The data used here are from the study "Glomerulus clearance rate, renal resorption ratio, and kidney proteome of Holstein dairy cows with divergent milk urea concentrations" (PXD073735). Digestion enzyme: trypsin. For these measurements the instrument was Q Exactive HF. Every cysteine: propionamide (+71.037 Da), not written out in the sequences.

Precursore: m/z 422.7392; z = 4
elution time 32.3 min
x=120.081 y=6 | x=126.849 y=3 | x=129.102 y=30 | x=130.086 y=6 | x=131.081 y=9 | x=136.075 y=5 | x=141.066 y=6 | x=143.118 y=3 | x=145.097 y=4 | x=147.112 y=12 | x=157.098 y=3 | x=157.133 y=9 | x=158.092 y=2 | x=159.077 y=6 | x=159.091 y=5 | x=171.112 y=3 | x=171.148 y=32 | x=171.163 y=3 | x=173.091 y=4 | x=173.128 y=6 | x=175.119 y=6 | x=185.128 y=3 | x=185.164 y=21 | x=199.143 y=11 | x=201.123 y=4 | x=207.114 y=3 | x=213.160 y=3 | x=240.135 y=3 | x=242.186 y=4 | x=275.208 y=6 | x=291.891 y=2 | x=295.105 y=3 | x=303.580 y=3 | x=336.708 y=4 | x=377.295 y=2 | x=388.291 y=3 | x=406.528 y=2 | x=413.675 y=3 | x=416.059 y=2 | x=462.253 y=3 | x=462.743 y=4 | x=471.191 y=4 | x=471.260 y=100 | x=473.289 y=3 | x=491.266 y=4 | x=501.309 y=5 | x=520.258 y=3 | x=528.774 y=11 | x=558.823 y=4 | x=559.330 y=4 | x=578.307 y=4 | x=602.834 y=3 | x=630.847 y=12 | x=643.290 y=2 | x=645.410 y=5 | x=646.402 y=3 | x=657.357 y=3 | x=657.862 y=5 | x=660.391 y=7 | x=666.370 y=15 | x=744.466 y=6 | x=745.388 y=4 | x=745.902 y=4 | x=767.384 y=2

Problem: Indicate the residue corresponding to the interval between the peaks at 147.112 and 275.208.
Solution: Here the gap is 128.096, a match for lysine (K) with its residue mass of 128.095.

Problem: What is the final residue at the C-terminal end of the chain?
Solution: Lysine, K.

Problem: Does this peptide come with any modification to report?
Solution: No, none to report.

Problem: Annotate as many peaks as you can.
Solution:
ion	m/z
y1 +K	147.112
y2 +K	275.208
y3 +L	388.291
y5 +AW	645.410
y6 +V	744.466
y8 2+ +EK	501.309
y9 2+ +D	558.823
y11 2+ +GS	630.847
y12 2+ +A	666.370
b2 +VV	199.143
y1-H2O	129.102
y1-NH3	130.086
y12-H2O 2+	657.357
y12-NH3 2+	657.862
a2	171.148
immonium W	159.091

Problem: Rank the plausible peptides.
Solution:
1. VVGTAGSDEKVAWLKK [very high]

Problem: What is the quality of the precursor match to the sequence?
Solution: m/z calculated: 422.7399. Resulting error: -1.6 ppm.